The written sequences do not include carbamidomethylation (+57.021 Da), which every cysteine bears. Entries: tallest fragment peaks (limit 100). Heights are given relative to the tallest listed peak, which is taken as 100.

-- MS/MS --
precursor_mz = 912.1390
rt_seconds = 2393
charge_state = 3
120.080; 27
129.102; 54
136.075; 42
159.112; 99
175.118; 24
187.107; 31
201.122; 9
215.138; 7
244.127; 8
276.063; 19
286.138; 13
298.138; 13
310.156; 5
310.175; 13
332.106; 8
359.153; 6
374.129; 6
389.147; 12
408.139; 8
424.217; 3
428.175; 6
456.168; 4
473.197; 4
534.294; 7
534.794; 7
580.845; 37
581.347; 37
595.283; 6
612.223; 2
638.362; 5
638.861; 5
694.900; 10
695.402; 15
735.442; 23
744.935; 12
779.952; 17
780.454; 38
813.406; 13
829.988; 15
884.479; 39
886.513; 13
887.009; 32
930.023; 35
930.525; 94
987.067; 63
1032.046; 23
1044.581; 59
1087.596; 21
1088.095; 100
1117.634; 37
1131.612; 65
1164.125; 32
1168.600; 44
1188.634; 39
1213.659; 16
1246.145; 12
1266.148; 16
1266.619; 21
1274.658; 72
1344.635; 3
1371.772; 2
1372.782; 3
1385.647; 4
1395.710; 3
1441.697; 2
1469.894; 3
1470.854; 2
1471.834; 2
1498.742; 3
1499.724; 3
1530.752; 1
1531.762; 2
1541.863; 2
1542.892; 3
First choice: unassigned
Neutral mass: 2733.395 Da

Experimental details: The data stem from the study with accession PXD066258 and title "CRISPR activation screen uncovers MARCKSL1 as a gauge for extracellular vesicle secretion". The sample was taken from Homo sapiens. Protein digestion was performed with trypsin. Fragmentation used: HCD.